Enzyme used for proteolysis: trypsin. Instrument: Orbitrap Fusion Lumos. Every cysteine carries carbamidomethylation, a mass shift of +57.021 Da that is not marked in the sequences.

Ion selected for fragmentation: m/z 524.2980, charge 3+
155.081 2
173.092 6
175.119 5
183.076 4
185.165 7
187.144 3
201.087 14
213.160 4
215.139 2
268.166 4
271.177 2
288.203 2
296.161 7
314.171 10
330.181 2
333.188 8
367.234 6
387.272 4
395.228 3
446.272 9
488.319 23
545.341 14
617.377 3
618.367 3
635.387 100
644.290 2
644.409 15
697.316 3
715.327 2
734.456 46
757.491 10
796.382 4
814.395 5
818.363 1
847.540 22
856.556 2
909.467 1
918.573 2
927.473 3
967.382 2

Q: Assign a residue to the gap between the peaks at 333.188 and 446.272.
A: Measured gap 113.084 versus residue mass 113.084: a match to leucine or isoleucine (L/I).

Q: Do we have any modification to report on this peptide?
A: Negative.

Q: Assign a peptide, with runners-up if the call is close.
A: TLEGQDAVIVVLGTR - confident

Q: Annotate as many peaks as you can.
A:
644.409	y6
545.341	y5
757.491	y7
446.272	y4
333.188	y3
814.395	b8
175.119	y1
796.382	b8-H2O
187.144	a2
697.316	b7-H2O
927.473	b9
715.327	b7
856.556	y8
644.290	b6
215.139	b2
909.467	b9-H2O

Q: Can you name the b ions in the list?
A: b2, b6, b7, b8 and b9.

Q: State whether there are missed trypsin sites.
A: Missed sites: 0.

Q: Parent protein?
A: NAD(P)-binding domain-containing protein (g.29014, A0A1B6FNU8, Cuerna arida), residues 62 to 76 (shared; other genes: 1).

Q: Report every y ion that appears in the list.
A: y1, y3, y4, y5, y6, y7 and y8.